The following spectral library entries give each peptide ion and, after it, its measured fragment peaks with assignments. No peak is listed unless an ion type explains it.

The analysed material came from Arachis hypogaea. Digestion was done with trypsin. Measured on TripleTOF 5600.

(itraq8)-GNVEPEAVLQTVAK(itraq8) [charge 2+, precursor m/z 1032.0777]
[305.211] 16 (whole tag), [362.240] 17 (b1), [451.312] 41 (y1)
[476.276] 30 (b2), [510.295] 10 (int PEAVL), [522.363] 45 (y2)
[547.349] 25 (a3), [575.350] 23 (b3), [621.431] 9 (y3)
[704.396] 100 (b4), [722.475] 37 (y4), [850.522] 21 (y5)
[930.489] 19 (b6), [963.622] 30 (y6), [1001.528] 41 (b7)
[1023.099] 29 (prec-H2O++), [1100.594] 30 (b8), [1213.667] 13 (b9)
[1323.727] 9 (b10-H2O), [1341.708] 8 (b10), [1359.822] 24 (y10)
[1442.771] 21 (b11)
Posterior probability: 99%

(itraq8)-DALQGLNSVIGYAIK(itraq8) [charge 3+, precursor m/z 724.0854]
[305.211] 32 (whole tag), [420.245] 24 (b1), [451.321] 100 (y1)
[491.275] 27 (b2), [564.395] 43 (y2), [576.375] 33 (a3)
[604.351] 41 (b3), [635.445] 30 (y3), [732.408] 34 (b4)
[789.438] 30 (b5), [855.528] 24 (y5), [998.569] 26 (b7-H2O)
[1085.571] 24 (b8-H2O), [1103.616] 41 (b8)
Posterior probability: 99%

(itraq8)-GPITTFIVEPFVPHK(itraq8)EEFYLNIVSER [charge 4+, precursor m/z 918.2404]
[175.117] 27 (y1), [362.231] 100 (b1), [490.262] 17 (y4)
[572.362] 35 (b3), [655.417] 20 (b4-H2O), [717.392] 15 (y6)
[756.451] 28 (b5-H2O), [774.471] 28 (b5), [903.531] 42 (b6-H2O)
[921.541] 76 (b6), [993.547] 17 (y8), [1033.062] 56 (y14++)
[1034.634] 44 (b7), [1204.664] 44 (y17++), [1251.664] 25 (y10-H2O)
[1269.661] 18 (y10), [1398.695] 16 (y11), [2636.442] 23 (y19)
Posterior probability: 99%